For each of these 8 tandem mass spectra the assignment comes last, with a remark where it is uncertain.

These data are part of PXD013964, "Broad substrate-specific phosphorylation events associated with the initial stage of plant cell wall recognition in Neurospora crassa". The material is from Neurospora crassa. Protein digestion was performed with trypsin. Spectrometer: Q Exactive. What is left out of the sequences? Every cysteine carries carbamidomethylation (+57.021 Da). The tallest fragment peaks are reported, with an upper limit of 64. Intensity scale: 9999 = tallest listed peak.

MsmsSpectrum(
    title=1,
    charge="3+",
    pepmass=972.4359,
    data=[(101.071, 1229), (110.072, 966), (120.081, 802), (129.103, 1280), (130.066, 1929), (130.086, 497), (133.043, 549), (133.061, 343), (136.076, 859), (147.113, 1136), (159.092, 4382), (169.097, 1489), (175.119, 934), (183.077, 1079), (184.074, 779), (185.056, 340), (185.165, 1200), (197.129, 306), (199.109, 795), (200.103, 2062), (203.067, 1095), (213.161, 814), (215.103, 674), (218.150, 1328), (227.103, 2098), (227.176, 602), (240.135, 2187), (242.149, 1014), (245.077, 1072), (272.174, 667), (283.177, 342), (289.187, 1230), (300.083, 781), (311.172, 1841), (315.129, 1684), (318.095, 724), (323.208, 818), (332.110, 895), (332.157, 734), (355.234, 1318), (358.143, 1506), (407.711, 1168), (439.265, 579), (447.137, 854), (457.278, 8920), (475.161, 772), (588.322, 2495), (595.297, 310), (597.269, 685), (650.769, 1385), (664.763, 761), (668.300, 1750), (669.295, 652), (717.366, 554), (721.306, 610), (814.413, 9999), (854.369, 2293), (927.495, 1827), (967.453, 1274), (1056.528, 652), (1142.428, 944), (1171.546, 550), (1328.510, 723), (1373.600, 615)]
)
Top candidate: AQDCPPKDDDWLVDSDELPEMPAAAK selected as M+2
Conf.: 99%
Monoisotopic mass: 2912.2844 Da
Explained peaks: {"147.113": "y1 +K", "218.150": "y2 +A", "289.187": "y3 +A", "457.278": "y5 +PA", "588.322": "y6 +M", "717.366": "y7 +E", "814.413": "y8 +P", "407.711": "y8^2", "927.495": "y9 +L", "1056.528": "y10 +E", "200.103": "b2 +AQ", "315.129": "b3 +D", "475.161": "b4 +C", "1142.428": "b10", "1328.510": "b11 +W", "664.763": "b11^2", "721.306": "b12^2 +L", "129.103": "y1-H2O", "130.086": "y1-NH3", "183.077": "b2-NH3", "169.097": "internal-PA", "185.056": "internal-DS-H2O", "185.165": "internal-LV-CO", "199.109": "internal-PE-CO", "203.067": "internal-DS", "213.161": "internal-LV", "215.103": "internal-VD", "227.103": "internal-PE", "240.135": "internal-PAA", "245.077": "internal-DE", "300.083": "internal-DSD-H2O", "311.172": "internal-PAAA", "318.095": "internal-DSD", "323.208": "internal-PPK", "332.110": "internal-SDE", "358.143": "internal-PEM", "447.137": "internal-DSDE", "597.269": "internal-PEMPAA", "101.071": "Q immonium", "133.043": "C(cam) immonium", "159.092": "W immonium"}

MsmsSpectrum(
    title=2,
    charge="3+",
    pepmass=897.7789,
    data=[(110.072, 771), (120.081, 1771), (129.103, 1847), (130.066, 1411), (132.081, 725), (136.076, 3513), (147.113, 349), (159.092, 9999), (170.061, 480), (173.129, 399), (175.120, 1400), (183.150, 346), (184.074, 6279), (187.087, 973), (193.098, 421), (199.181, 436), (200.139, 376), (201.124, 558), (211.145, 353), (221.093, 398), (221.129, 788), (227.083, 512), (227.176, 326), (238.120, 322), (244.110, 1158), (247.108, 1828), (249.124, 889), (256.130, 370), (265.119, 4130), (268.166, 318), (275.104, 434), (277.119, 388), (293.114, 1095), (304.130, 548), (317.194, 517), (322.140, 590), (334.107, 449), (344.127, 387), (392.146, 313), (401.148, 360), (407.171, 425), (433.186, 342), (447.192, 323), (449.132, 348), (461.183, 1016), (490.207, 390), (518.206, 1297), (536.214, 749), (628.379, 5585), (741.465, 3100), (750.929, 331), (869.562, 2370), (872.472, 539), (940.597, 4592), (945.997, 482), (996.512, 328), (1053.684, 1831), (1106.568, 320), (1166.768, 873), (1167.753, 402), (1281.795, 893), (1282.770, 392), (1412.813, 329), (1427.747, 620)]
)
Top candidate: EYWGYTFEDSMDLIAKLPTIAAR selected as M+1
Conf.: 99%
Monoisotopic mass: 2689.3098 Da
Explained peaks: {"175.120": "y1 +R", "317.194": "y3 +AA", "628.379": "y6 +PTI", "741.465": "y7 +L", "869.562": "y8 +K", "940.597": "y9 +A", "1053.684": "y10 +I", "1166.768": "y11 +L", "1281.795": "y12 +D", "1412.813": "y13 +M", "872.472": "y16^2 +EDS", "945.997": "y17^2 +F", "1106.568": "y20^2 +GYT", "293.114": "b2 +EY", "536.214": "b4 +WG", "275.104": "b2-H2O", "461.183": "b3-H2O", "518.206": "b4-H2O", "265.119": "a2", "183.150": "internal-LP-CO", "193.098": "internal-GY-CO", "199.181": "internal-LI-CO", "200.139": "internal-AK", "211.145": "internal-LP", "221.093": "internal-GY", "221.129": "internal-TF-CO", "227.176": "internal-LI", "244.110": "internal-WG", "249.124": "internal-TF", "277.119": "internal-FE", "304.130": "internal-GYT-H2O", "322.140": "internal-GYT", "334.107": "internal-DSM", "392.146": "internal-FED", "407.171": "internal-YWG", "447.192": "internal-SMDL", "449.132": "internal-DSMD", "120.081": "F immonium", "136.076": "Y immonium", "159.092": "W immonium"}

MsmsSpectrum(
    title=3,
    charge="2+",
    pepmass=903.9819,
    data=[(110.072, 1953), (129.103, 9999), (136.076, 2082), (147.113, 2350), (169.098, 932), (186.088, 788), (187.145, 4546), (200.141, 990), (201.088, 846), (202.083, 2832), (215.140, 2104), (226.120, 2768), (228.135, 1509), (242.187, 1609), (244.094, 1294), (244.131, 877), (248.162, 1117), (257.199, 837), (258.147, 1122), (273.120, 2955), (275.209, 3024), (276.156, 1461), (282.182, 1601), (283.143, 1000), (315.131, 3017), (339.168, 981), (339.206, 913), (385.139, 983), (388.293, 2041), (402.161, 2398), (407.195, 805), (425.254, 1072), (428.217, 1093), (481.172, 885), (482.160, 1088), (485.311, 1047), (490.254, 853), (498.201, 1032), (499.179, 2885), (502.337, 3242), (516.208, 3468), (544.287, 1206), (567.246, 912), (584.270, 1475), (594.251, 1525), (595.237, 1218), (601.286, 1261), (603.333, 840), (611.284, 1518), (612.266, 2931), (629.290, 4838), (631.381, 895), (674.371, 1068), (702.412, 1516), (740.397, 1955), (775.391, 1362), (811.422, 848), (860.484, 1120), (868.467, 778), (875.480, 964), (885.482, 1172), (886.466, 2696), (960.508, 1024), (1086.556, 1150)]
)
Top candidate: TLYDKVFQAHIVDEK selected as M+1
Conf.: 95%
Monoisotopic mass: 1804.9359 Da
Explained peaks: {"147.113": "y1 +K", "276.156": "y2 +E", "490.254": "y4 +VD", "603.333": "y5 +I", "740.397": "y6 +H", "811.422": "y7 +A", "1086.556": "y9 +FQ", "215.140": "b2 +TL", "129.103": "y1-H2O", "258.147": "y2-H2O", "187.145": "a2", "110.072": "H immonium", "136.076": "Y immonium"}

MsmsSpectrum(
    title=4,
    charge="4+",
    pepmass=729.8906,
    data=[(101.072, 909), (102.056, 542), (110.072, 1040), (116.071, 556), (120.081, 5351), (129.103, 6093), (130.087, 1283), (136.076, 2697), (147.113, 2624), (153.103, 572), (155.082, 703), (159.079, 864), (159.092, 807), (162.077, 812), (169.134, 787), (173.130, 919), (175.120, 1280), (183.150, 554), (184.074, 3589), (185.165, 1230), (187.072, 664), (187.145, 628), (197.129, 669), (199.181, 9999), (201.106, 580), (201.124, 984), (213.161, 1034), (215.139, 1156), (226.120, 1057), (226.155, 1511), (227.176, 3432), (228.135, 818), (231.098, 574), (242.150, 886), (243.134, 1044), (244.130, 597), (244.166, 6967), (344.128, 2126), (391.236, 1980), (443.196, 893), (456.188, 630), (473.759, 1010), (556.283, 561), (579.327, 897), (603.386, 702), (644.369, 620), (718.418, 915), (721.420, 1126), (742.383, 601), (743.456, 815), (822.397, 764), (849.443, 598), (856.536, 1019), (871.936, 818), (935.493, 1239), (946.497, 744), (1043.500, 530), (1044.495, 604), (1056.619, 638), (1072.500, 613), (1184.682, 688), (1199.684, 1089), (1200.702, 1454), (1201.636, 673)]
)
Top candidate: LILSDKQSNEYPRPIDVPMDVLFPK selected as M+2
Conf.: 90%
Monoisotopic mass: 2913.5310 Da
Explained peaks: {"147.113": "y1 +K", "244.166": "y2 +P", "391.236": "y3 +F", "603.386": "y5 +VL", "718.418": "y6 +D", "849.443": "y7 +M", "946.497": "y8 +P", "473.759": "y8^2", "227.176": "b2 +LI", "935.493": "b16^2", "129.103": "y1-H2O", "130.087": "y1-NH3", "226.155": "y2-H2O", "556.283": "b10-NH3^2", "199.181": "a2", "169.134": "internal-VP-CO", "173.130": "internal-LS-CO", "185.165": "internal-VL-CO", "197.129": "internal-VP", "201.124": "internal-LS", "213.161": "internal-VL", "244.130": "internal-DK", "344.128": "internal-PMD", "443.196": "internal-DVPM", "579.327": "internal-PRPID", "101.072": "Q immonium", "102.056": "E immonium", "120.081": "F immonium", "136.076": "Y immonium"}

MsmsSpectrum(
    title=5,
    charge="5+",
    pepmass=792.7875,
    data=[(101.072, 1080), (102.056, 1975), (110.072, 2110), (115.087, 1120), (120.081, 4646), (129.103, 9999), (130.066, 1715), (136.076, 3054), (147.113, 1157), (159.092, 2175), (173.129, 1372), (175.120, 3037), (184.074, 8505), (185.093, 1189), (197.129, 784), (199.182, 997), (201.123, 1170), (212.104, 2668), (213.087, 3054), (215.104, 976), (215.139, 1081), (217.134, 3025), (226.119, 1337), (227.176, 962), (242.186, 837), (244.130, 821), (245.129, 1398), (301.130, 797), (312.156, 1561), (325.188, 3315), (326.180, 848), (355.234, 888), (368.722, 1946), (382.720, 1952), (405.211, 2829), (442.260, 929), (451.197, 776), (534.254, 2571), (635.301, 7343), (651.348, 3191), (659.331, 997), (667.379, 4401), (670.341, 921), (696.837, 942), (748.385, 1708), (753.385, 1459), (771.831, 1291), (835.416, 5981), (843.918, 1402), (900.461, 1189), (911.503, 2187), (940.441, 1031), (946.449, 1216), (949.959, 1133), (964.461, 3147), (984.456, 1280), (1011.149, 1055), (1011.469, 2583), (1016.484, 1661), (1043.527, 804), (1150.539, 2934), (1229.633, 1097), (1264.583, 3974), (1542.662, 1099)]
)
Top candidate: VDKPNLPFPDVAERVEDASEEDLKNWESLTETER selected as M+2
Conf.: 90%
Monoisotopic mass: 3956.8916 Da
Explained peaks: {"175.120": "y1 +R", "405.211": "y3 +TE", "534.254": "y4 +E", "635.301": "y5 +T", "748.385": "y6 +L", "835.416": "y7 +S", "964.461": "y8 +E", "1150.539": "y9 +W", "1264.583": "y10 +N", "696.837": "y11^2 +K", "753.385": "y12^2 +L", "1016.484": "y26^3", "215.104": "b2 +VD", "667.379": "b6", "382.720": "b7^2 +P", "911.503": "b8 +F", "946.449": "y8-H2O", "325.188": "b3-H2O", "173.129": "internal-SL-CO", "185.093": "internal-PD-CO", "197.129": "internal-LT-H2O", "201.123": "internal-SL", "212.104": "internal-PN", "213.087": "internal-PD", "215.139": "internal-LT", "217.134": "internal-PF-CO", "242.186": "internal-LK", "244.130": "internal-DK", "245.129": "internal-PF", "301.130": "internal-NW", "312.156": "internal-PDV", "102.056": "E immonium", "120.081": "F immonium", "159.092": "W immonium"}

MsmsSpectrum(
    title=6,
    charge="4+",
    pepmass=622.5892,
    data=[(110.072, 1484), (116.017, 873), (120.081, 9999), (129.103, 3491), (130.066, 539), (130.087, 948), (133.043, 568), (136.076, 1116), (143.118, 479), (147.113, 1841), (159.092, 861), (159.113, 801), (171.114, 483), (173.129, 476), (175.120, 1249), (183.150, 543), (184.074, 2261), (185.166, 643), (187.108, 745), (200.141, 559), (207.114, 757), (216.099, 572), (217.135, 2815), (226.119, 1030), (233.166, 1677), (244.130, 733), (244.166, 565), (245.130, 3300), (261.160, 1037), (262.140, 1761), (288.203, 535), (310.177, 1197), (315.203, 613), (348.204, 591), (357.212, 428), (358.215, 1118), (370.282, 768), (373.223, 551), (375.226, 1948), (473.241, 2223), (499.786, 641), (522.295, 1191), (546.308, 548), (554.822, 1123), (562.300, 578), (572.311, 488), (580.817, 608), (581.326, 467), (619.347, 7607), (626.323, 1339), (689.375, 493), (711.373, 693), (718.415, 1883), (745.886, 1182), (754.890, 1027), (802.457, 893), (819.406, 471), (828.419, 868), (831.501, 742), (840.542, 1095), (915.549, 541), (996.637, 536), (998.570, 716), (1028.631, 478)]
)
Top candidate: KKIPLHVDCCLGSFLVPFLDK selected as M+1
Conf.: 99%
Monoisotopic mass: 2485.3225 Da
Explained peaks: {"147.113": "y1 +K", "262.140": "y2 +D", "375.226": "y3 +L", "522.295": "y4 +F", "619.347": "y5 +P", "310.177": "y5^2", "718.415": "y6 +V", "831.501": "y7 +L", "129.103": "b2^2 +KK", "370.282": "b3 +I", "546.308": "b9^2", "626.323": "b10^2 +C", "711.373": "b12^2 +LG", "754.890": "b13^2 +S", "828.419": "b14^2 +F", "130.087": "y1-NH3", "244.130": "y2-H2O", "357.212": "y3-H2O", "689.375": "y12-H2O^2", "745.886": "b13-H2O^2", "143.118": "internal-LG-CO", "171.114": "internal-LG", "217.135": "internal-PF-CO", "233.166": "internal-FL-CO", "245.130": "internal-PF", "261.160": "internal-FL", "348.204": "internal-PLH", "358.215": "internal-PFL", "473.241": "internal-PFLD", "562.300": "internal-PLHVD", "110.072": "H immonium", "120.081": "F immonium", "133.043": "C(cam) immonium"}

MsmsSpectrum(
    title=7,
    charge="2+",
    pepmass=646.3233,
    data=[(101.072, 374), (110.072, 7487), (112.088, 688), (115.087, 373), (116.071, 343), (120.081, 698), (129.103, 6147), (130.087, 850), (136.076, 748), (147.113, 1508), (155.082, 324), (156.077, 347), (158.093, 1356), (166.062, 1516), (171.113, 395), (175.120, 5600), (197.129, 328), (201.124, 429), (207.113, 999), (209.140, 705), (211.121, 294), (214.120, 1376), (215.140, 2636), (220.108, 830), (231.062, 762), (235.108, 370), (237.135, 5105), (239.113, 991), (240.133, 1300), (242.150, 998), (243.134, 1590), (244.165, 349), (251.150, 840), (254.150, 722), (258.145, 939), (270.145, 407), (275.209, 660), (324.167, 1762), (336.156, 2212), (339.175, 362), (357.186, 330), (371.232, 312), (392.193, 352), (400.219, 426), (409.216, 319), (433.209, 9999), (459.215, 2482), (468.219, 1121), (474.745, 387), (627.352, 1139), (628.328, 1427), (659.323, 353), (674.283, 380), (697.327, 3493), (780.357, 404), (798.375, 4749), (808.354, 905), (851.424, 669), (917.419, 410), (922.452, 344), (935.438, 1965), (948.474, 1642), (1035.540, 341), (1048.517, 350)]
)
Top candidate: ELIHTGYTSNR selected as M+1
Conf.: 98%
Monoisotopic mass: 1289.6364 Da
Explained peaks: {"175.120": "y1 +R", "697.327": "y6", "798.375": "y7 +T", "935.438": "y8 +H", "468.219": "y8^2", "1048.517": "y9 +I", "243.134": "b2 +EL", "158.093": "y1-NH3", "780.357": "y7-H2O", "917.419": "y8-H2O", "459.215": "y8-H2O^2", "215.140": "a2", "110.072": "H immonium", "112.088": "R-NH3 immonium", "136.076": "Y immonium"}

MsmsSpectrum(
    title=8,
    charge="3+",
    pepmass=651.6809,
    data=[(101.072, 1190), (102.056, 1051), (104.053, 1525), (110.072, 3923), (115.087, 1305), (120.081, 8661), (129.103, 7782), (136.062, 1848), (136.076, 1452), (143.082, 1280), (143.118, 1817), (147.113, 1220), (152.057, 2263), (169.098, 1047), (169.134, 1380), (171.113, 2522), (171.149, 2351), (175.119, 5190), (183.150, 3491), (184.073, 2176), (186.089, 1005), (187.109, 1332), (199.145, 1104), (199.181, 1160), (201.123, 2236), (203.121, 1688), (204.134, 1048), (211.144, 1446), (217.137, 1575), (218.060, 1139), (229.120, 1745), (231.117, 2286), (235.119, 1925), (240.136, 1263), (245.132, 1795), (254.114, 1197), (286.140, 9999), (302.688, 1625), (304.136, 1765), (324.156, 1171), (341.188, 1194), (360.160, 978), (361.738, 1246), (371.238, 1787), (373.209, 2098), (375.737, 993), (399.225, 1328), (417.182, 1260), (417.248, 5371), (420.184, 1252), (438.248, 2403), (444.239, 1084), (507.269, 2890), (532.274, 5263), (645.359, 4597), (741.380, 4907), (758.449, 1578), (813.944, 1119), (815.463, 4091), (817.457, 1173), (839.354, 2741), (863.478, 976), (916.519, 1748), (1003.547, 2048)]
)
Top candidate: KVSRPS[+79.9663]LTSTGLIDIER selected as M+1
Conf.: 50%
Other possibilities: KVS[+79.9663]RPSLTSTGLIDIER selected as M+1, probability 45%
The site of the modification is ambiguous.
Explained peaks for the first candidate: {"175.119": "y1 +R", "417.248": "y3 +IE", "532.274": "y4 +D", "645.359": "y5 +I", "758.449": "y6 +L", "815.463": "y7 +G", "916.519": "y8 +T", "1003.547": "y9 +S", "741.380": "y13^2", "399.225": "y7-H2O^2", "813.944": "y15-H3PO4^2", "863.478": "y16-H3PO4^2", "211.144": "b2-NH3", "375.737": "b7-H3PO4^2", "102.056": "E immonium"}